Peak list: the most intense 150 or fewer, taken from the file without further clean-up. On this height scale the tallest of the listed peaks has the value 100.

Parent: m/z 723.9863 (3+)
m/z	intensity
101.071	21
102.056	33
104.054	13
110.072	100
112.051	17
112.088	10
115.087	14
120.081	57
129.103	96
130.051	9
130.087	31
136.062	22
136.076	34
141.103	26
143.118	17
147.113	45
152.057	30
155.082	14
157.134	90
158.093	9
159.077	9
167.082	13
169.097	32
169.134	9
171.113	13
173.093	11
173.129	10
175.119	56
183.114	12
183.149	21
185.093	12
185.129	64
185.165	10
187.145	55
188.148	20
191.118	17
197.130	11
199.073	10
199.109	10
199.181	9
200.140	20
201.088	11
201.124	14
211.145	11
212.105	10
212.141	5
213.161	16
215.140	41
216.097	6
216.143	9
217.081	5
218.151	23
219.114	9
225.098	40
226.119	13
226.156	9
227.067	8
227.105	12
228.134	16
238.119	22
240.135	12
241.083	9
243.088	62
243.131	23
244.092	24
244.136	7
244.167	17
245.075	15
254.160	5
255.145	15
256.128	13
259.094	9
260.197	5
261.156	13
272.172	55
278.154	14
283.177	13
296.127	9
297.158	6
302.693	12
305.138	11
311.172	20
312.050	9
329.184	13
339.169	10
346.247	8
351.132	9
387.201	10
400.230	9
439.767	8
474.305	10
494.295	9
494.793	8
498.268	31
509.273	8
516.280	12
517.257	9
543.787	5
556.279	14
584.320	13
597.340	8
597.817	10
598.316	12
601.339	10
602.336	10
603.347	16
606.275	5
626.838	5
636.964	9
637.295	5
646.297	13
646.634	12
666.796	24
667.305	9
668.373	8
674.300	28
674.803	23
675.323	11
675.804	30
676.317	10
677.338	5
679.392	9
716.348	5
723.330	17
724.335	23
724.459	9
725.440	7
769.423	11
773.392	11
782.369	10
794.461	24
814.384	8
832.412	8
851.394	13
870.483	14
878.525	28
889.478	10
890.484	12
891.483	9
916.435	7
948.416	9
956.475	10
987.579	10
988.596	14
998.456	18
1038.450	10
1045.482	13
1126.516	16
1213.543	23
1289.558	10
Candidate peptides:
1. ALLEGGLEDEES(ph)EDEGAKAK (prob. 0.90)
Modifications: phosphorylation on S12
Share of listed intensity explained: 19%
Protein match: SNF2 family helicase/ATPase (NCU04786, Q7S6P9)
Protein's organism: Neurospora crassa
Order taken from the database: A1-L2, L3-D14, G16-A17
Fragment annotation:
m/z 102.06: imm E
m/z 129.10: y1-H2O
m/z 130.09: y1-NH3
m/z 147.11: y1
m/z 157.13: a2
m/z 185.13: b2
m/z 200.14: y2-H2O
m/z 201.12: y2-NH3
m/z 218.15: y2
m/z 346.25: y3
m/z 474.31: y5
m/z 603.35: y6
m/z 916.44: y9-H3PO4
m/z 1045.48: y10-H3PO4
m/z 1289.56: y12-H3PO4

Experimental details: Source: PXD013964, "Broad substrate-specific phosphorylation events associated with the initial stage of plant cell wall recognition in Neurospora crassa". This one is from Neurospora crassa. Recorded for this sample: strain: FGSC 2489; genotype: wild type; medium: Vogel's salts, pre-grown on 2% sucrose; treatment: D-galacturonic acid + L-rhamnose; dose: 1 mM each; time: 2 minute; extract: IMAC phosphopeptide enrichment. Digest: trypsin. The experiment used Q Exactive as its mass spectrometer.